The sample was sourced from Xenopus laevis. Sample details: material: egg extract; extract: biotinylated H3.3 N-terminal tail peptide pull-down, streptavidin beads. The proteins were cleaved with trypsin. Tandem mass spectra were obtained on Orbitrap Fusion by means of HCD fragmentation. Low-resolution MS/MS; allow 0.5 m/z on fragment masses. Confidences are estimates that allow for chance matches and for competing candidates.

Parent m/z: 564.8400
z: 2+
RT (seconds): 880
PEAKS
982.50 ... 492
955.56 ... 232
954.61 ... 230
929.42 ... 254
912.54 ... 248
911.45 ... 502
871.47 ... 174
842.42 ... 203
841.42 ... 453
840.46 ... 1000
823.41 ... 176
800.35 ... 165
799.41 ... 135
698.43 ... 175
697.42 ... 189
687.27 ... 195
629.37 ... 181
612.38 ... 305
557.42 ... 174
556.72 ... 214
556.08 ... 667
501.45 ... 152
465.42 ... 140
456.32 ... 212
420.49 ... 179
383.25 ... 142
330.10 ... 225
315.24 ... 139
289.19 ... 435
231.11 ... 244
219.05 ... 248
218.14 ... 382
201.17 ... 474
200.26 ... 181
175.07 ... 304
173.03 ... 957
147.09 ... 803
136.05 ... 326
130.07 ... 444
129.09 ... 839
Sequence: RLLTQLDAAK
Assignment confidence: 0.99
Could also be: -
Modified residues: none
Backbone bonds with an ion: 5 of 9
Order taken from the database: R1-L3, T4-Q5, L6-D7
Peak assignments: [(129.09, "a1 or y1-18"), (147.09, "y1"), (218.14, "y2"), (289.19, "y3"), (383.25, "b3"), (456.32, "a4"), (556.08, "precursor-18(2+)"), (612.38, "b5"), (697.42, "a6"), (823.41, "b7-17"), (840.46, "b7"), (841.42, "b7 M+1"), (911.45, "b8"), (912.54, "b8 M+1"), (954.61, "y9-18 or a9"), (955.56, "y9-17"), (982.50, "b9")]